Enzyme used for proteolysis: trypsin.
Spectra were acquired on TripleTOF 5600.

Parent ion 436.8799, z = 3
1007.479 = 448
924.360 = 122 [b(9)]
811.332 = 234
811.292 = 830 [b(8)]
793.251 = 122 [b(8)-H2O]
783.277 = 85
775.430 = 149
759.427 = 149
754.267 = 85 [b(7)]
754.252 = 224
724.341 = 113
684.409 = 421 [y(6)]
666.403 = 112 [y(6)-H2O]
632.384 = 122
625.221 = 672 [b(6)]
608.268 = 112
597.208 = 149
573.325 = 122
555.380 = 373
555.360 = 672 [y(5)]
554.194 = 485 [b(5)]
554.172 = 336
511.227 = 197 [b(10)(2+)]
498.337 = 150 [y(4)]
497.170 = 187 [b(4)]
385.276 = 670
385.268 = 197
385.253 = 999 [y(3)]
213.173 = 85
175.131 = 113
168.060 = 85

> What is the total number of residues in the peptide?
Length: 12 residues.

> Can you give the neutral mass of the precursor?
1307.618 Da, from (m/z − 1.00728) × 3.

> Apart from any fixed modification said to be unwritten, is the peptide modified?
No modification to report.

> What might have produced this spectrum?
1. HEDDGAEGIPLR, probability 99%

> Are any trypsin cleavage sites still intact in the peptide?
No missed sites.